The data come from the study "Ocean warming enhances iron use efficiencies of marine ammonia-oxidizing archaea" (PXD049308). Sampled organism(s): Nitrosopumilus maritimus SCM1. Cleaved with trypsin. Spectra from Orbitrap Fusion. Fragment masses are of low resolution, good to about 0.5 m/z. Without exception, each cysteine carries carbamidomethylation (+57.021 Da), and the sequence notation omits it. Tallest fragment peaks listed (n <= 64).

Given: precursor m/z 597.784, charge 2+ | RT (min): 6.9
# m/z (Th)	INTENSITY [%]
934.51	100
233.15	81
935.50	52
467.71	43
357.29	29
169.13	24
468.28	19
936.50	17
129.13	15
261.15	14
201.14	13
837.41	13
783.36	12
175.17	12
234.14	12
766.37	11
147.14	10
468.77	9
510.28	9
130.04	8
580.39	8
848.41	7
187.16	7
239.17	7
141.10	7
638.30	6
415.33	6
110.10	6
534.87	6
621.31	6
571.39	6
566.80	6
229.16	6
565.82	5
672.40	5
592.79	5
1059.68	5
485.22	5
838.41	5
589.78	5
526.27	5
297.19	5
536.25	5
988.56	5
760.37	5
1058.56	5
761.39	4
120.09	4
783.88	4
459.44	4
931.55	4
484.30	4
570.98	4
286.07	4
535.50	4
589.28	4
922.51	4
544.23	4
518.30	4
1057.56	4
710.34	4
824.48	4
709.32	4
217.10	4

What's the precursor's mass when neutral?
Result 1193.553 Da; calc: (m/z − 1.00728) × 2.

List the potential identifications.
{"M(ox)LPAQQGYDR": "99%"}

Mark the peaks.
a1 at 120.09 | y1 at 175.17 | a2 at 233.15 | b2 at 261.15 | y8^2+ at 467.71 | y4 at 510.28 | y5-17 at 621.31 | y5 at 638.30 | y6 at 766.37 | y7 at 837.41 | y7 iso1 at 838.41 | y8 at 934.51 | y8 iso1 at 935.50

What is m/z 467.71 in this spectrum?
mz=467.71; ion=y8^2+; description=the last 8 residues (PAQQGYDR), charge 2+

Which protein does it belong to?
Proteasome endopeptidase complex (Nmar_0811, A9A5J6), residues 1 to 10.

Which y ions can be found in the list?
y1, y4, y5, y6, y7 and y8.

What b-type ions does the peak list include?
b2.